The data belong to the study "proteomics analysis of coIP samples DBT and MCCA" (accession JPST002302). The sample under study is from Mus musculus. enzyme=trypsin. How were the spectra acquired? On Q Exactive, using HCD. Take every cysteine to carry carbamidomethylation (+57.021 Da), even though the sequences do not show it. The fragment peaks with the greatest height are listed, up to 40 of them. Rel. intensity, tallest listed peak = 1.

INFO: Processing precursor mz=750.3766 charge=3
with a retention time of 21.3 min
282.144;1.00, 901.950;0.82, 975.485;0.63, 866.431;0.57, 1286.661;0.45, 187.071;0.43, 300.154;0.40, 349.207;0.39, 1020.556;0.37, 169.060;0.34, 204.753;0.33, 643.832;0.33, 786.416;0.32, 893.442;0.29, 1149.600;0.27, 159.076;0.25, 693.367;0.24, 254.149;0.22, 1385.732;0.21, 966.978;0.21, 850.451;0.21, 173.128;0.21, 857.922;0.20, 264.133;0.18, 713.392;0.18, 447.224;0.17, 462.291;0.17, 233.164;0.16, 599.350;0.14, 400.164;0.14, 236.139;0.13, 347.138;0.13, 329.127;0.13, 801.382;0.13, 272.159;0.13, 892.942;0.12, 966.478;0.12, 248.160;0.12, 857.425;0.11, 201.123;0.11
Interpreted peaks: a2 159.08; b2-H2O 169.06; int SL-CO 173.13; b2 187.07; int SL 201.12; y2 248.16; a3 272.16; b3-H2O 282.14; b3 300.15; int CSV-H2O 329.13; int CSV 347.14; y3 349.21; b4 447.22; y4 462.29; y5 599.35; y11^2 643.83; y12^2 693.37; y6 713.39; y14^2 786.42; y7 850.45; y15-H2O^2 857.43; y15-NH3^2 857.92; y15^2 866.43; y16-H2O^2 892.94; y16-NH3^2 893.44; y16^2 901.95; y17-H2O^2 966.48; y17-NH3^2 966.98; y17^2 975.49; y9 1020.56; y10 1149.60; y11 1286.66; y12 1385.73
Candidates:
  [+42.0106]-GSLFACSVVHEGLHNHLTTK [85%]
  none of these [15%]
Formula: C98H153N29O30S
Bonds covered: 15 of 19
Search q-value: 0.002
Residues the ladder does not order: G1-S2, S7-V8, G12-L13, T19-K20